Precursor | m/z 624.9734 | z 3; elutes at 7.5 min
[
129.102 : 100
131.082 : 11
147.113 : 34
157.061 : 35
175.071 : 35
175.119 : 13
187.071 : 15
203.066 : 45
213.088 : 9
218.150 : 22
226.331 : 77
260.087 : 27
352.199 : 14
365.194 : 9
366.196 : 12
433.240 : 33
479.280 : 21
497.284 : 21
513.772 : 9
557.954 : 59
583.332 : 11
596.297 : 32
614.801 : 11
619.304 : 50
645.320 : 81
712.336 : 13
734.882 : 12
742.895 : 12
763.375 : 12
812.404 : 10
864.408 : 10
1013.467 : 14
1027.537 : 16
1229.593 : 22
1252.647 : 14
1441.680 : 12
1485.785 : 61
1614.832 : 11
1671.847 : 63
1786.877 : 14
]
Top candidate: SDGEGKRPGESKPDSQAK
Estimated confidence: 0.90
Mods: none
Mass error: +0.6 ppm
Matched intensity: 39%
Bond coverage: 8 of 17
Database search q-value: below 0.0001
Neutral mass: 1871.898 Da
Order not fixed by the main ion series: S1-D2, G5-E10, S11-K12, P13-D14, S15-Q16
Fragment matches:
y1: 147.113
y2: 218.150
y4: 433.240
y6: 645.320
y14 2+: 742.895
b2: 203.066
b3: 260.087
b10: 1013.467
b12 2+: 614.801
y1-H2O: 129.102
b7-H2O: 712.336
a2: 175.071

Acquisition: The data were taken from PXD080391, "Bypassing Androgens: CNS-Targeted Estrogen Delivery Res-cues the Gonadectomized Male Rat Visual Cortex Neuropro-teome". Organism(s): Rattus norvegicus. Sample details: strain: Brown Norway; material: visual cortex; treatment: orchiectomy. Proteins were cut into peptides with trypsin. Instrument used: Orbitrap Exploris 480.